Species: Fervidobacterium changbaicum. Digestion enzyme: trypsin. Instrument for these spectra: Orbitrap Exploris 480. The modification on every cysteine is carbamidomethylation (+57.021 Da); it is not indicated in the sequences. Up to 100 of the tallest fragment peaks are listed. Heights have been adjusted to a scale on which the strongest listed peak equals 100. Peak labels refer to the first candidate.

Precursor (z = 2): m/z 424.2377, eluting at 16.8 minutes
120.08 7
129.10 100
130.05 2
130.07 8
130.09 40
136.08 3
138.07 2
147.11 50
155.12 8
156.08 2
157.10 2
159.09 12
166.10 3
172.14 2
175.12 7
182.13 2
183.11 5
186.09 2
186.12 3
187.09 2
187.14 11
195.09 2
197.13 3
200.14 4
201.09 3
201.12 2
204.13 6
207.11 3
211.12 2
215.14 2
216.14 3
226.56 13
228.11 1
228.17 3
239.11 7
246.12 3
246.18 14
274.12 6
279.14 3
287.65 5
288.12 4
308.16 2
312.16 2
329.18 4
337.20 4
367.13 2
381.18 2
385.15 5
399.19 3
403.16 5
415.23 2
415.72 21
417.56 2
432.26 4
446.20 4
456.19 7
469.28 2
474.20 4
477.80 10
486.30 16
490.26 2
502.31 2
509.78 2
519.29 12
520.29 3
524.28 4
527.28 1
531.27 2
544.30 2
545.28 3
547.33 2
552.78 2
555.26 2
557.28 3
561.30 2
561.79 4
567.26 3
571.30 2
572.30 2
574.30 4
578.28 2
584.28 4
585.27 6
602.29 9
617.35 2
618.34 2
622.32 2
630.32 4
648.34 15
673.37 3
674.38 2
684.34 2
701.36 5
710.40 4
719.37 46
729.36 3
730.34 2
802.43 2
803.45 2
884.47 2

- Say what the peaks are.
    147.11 y_1 +K
  246.18 y_2 +V
  432.26 y_3 +W
  519.29 y_4 +S
  648.34 y_5 +E
  719.37 y_6 +A
  200.14 b_2 +KA
  329.18 b_3 +E
  602.29 b_5 +SW
  701.36 b_6 +V
  129.10 y_1-H2O
  130.09 y_1-NH3
  228.17 y_2-H2O
  630.32 y_5-H2O
  182.13 b_2-H2O
  183.11 b_2-NH3
  312.16 b_3-NH3
  399.19 b_4-NH3
  584.28 b_5-H2O
  585.27 b_5-NH3
  684.34 b_6-NH3
  172.14 a_2
  574.30 a_5
  673.37 a_6
  415.23 prec-H2O^2+
  415.72 prec-NH3^2+
  201.09 internal AE
  246.12 internal SW-CO
  274.12 internal SW
  288.12 internal AES
  385.15 internal ESW-H2O
  403.16 internal ESW
  474.20 internal AESW
  159.09 immonium W

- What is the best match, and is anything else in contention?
  KAESWVK
Posterior probability: 0.99

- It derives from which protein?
  Peptide ABC transporter substrate-binding protein (CBS1_06675, A0ABX5QSF3), residues 185 to 191.

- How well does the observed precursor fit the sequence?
  Theoretical m/z 424.2373; mass error +1.1 ppm.

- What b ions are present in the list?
  b2, b3, b5 and b6.